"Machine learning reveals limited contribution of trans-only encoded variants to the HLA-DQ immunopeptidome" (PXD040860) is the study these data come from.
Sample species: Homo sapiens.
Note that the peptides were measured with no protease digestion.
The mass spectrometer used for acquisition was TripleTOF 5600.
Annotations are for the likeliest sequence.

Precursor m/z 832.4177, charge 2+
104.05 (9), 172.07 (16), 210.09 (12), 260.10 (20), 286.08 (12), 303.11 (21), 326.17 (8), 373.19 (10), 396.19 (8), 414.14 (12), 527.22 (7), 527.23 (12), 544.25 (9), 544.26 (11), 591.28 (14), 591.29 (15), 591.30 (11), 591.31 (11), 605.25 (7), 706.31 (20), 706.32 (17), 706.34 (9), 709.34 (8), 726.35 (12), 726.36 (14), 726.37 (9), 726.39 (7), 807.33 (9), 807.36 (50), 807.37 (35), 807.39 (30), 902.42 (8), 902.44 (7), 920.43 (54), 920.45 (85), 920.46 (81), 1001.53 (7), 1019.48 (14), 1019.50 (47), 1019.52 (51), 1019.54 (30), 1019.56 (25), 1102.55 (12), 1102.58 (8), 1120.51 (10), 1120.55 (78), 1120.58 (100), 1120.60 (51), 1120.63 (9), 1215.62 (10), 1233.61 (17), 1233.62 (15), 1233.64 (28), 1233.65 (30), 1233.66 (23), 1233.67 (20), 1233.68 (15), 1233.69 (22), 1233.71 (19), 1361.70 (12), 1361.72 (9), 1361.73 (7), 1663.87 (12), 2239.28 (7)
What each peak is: 591.29 y6; 706.31 y7; 807.36 y8; 920.45 y9; 1019.50 y10; 1120.55 y11; 1233.64 y12; 1361.70 y13; 172.07 b2; 303.11 b3; 544.25 b5; 902.44 y9-H2O; 1001.53 y10-H2O; 1102.55 y11-H2O; 1215.62 y12-H2O; 286.08 b3-NH3; 414.14 b4-NH3; 527.23 b5-NH3; 726.36 b7-H2O; 373.19 int(MQL); 104.05 imm(M)
Best candidate: GNMQLTVLTDRSQGGS (99%)
Error: +12.8 ppm; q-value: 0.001; Taxon: Homo sapiens; Residues whose order the peaks leave open: G1-N2, R11-S16